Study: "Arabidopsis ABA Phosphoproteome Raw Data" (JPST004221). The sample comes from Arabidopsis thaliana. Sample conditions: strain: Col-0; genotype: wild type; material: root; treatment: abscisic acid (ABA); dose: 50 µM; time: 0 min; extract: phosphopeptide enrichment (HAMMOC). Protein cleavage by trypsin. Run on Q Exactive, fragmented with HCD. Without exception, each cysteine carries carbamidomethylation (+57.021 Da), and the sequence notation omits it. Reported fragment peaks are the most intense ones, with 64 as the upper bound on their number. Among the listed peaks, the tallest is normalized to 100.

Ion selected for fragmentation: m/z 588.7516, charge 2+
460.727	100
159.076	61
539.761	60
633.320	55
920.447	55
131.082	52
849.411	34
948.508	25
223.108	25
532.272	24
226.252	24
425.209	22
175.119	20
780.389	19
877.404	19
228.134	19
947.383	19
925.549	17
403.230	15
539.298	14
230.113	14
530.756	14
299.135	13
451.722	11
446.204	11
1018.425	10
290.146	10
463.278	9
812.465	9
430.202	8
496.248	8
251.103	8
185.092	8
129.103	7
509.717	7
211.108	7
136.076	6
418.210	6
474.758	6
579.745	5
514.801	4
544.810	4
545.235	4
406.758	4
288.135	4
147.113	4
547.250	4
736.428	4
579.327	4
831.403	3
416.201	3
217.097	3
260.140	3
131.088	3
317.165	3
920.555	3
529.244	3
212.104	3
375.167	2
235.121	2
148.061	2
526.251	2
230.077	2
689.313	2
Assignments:
  131.082 a2
  159.076 b2
  175.119 y1
  212.104 b3-H2O
  230.113 b3
  290.146 y2
  299.135 b4-H3PO4
  317.165 y5++
  403.230 y3
  425.209 y7-H3PO4++
  446.204 b5-H3PO4
  460.727 y8-H3PO4++
  496.248 y9-H3PO4++
  509.717 y8++
  532.272 y4
  539.761 prec-H3PO4++
  545.235 y9++
  547.250 b6-H3PO4
  579.745 prec-H2O++
  633.320 y5
  780.389 y6
  849.411 y7-H3PO4
  920.447 y8-H3PO4
  947.383 y7
  1018.425 y8
Candidate peptides:
- SAAS(ph)FTELDR (near certain, 99%)
PTMs: phosphorylation on S4
Calculated monoisotopic mass: 1175.4860 Da
Cleavages seen: 9 of 9
Stretches of unproven order: none